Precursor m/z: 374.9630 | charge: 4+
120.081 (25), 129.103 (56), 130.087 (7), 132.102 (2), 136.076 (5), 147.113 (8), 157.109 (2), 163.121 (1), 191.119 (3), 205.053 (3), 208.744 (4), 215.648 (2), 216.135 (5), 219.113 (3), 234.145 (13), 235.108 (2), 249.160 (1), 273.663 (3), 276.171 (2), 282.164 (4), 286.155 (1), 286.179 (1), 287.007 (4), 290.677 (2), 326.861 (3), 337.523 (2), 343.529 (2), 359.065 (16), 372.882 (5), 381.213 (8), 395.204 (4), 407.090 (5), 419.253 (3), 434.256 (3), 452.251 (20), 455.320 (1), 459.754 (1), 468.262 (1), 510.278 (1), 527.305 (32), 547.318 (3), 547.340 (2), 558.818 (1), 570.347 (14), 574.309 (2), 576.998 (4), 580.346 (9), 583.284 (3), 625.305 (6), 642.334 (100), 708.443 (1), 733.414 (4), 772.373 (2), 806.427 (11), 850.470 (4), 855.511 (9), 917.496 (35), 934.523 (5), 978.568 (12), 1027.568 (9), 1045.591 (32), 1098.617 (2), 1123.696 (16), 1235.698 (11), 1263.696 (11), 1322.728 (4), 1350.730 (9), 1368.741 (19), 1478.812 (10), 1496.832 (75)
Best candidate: RRVDDFKKAFSK [very strong]
Mods: none
Explained intensity: 74%
Cleavages seen: 9 of 11
Protein: Caveolae-associated protein 1 (CAVIN1, Q6NZI2)
Location: 227-238
Measured neutral mass: 1495.823 Da
Order not shown by the fragments: V3-D4
What each peak is: 147.113 = y1; 234.145 = y2; 381.213 = y3; 452.251 = y4; 580.346 = y5; 290.677 = y5^2+; 708.443 = y6; 855.511 = y7; 157.109 = b2^2+; 527.305 = b4; 642.334 = b5; 395.204 = b6^2+; 917.496 = b7; 1045.591 = b8; 558.818 = b9^2+; 372.882 = b9^3+; 1263.696 = b10; 1350.730 = b11; 129.103 = y1-H2O; 130.087 = y1-NH3; 216.135 = y2-H2O; 282.164 = y5-NH3^2+; 419.253 = y7-H2O^2+; 1322.728 = y11-H2O; 510.278 = b4-NH3; 625.305 = b5-NH3; 772.373 = b6-NH3; 1098.617 = b9-H2O; 1235.698 = a10; 1496.832 = precursor; 191.119 = int. AF-CO; 219.113 = int. AF; 235.108 = int. FS; 276.171 = int. FK; 120.081 = immonium F

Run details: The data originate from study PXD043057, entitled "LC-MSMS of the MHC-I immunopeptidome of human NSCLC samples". This one is from Homo sapiens. Sample conditions: material: lung tumor tissue; clinical group: non-small cell lung carcinoma; extract: MHC class I immunoprecipitation (W6/32), eluted peptides. A protease was not used on the sample before the peptides were measured. MS instrument: orbitrap.